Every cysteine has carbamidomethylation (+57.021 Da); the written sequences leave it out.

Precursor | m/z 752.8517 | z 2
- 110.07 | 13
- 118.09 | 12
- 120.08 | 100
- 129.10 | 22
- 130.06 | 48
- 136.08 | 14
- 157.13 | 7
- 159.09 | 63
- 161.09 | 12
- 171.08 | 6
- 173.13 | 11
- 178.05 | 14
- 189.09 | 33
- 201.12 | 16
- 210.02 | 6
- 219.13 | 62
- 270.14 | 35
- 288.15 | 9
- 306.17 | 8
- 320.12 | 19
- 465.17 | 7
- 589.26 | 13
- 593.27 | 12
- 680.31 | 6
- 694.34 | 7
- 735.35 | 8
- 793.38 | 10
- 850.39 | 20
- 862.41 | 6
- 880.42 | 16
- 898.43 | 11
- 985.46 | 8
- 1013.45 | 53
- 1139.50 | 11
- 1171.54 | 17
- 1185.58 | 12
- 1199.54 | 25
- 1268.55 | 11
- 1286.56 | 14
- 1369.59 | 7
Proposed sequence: DGFSSLKDYWSTV [secure, 99%]
Modified residues: none
Monoisotopic mass: 1503.6882 Da
Explained intensity: 74%
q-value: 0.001
Protein match: Apolipoprotein C-III (APOC3, P02656)
Location: 65-77
Species: Homo sapiens
Observed mass: 1503.689 Da
Explained peaks:
m/z 118.09: y1
m/z 120.08: imm(F)
m/z 136.08: imm(Y)
m/z 159.09: imm(W)
m/z 161.09: int. ST-CO
m/z 171.08: int. ST-H2O
m/z 189.09: int. ST
m/z 201.12: y2-H2O
m/z 219.13: y2
m/z 288.15: y3-H2O
m/z 306.17: y3
m/z 320.12: b3
m/z 465.17: int. DYW
m/z 589.26: b6-H2O
m/z 593.27: int. KDYW
m/z 850.39: b8
m/z 880.42: y7-H2O
m/z 898.43: y7
m/z 985.46: a9
m/z 1013.45: b9
m/z 1171.54: a10
m/z 1185.58: y10
m/z 1199.54: b10
m/z 1268.55: b11-H2O
m/z 1286.56: b11
m/z 1369.59: b12-H2O

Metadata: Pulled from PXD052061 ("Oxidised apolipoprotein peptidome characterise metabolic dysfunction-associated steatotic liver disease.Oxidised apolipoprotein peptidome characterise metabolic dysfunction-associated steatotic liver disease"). The origin of the sample is Homo sapiens. Conditions of this sample: material: serum. The peptides went into the measurement without being digested by a protease. For these measurements the instrument was Q Exactive.